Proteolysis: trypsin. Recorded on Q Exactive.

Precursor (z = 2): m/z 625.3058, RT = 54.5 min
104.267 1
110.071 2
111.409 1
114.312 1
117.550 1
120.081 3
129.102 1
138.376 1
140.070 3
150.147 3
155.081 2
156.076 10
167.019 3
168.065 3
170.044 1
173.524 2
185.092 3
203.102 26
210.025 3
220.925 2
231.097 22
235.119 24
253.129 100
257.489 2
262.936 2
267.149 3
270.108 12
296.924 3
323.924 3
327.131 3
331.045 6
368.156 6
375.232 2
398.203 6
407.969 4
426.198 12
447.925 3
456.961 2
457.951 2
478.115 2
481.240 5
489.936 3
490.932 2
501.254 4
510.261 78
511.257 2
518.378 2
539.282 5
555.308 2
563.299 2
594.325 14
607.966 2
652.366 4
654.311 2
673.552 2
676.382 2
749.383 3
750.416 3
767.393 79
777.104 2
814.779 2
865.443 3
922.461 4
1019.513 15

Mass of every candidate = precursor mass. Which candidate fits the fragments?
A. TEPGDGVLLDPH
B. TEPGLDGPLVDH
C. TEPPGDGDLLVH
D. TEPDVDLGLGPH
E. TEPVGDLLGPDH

A

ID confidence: 99%
Peak assignments:
  110.071 immonium H
  155.081 int. PG
  156.076 y(1)
  203.102 a(2)
  231.097 b(2)
  235.119 y(2)-H2O
  253.129 y(2)
  270.108 int. PGD
  327.131 int. PGDG
  368.156 y(3)
  426.198 int. PGDGV
  481.240 y(4)
  501.254 y(10)-H2O²⁺
  510.261 y(10)²⁺
  539.282 int. PGDGVL
  594.325 y(5)
  750.416 y(7)
  865.443 y(8)
  922.461 y(9)
  1019.513 y(10)